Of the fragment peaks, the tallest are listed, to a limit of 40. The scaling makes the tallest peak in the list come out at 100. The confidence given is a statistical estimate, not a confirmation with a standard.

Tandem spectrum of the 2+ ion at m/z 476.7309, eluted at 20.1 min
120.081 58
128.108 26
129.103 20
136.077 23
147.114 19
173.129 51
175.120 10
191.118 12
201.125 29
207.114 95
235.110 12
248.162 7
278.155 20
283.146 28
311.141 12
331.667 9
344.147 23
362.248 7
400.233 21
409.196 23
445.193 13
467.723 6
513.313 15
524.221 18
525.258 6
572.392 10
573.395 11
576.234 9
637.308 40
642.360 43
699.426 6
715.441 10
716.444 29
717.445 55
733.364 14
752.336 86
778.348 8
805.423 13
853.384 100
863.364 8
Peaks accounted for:
y1 +K: 147.114
y2 +M: 278.155
y3 +M: 409.196
y4 +D: 524.221
y5 +L: 637.308
y6 +D: 752.336
y7 +T: 853.384
b2 +VT: 201.125
y1-H2O: 129.103
a2: 173.129
precursor-H2O(2+): 467.723
internal DLD: 344.147
internal TDLD: 445.193
Leading candidate: VTDLDMMK
Estimated probability: 99%
PTMs: none
Formula: C39H69N9O14S2
From protein: L-lactate permease (C3Y92_09490, A0A4V0YQT7)
Order not shown by the fragments: none

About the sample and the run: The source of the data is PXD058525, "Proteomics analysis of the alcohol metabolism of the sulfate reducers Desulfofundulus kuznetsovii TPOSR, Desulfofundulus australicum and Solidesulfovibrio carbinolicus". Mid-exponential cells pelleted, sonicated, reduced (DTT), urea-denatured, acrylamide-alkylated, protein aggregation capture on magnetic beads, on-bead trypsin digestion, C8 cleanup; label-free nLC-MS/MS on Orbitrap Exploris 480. Sample details: material: cells; genotype: wild type; treatment: electron donor: ethanol; dose: 20 mM; medium: sulfate basal medium with cobalt and vitamin B12; time: mid-exponential phase. Protein digestion was performed with trypsin. Acquired on Orbitrap Exploris 480 with HCD.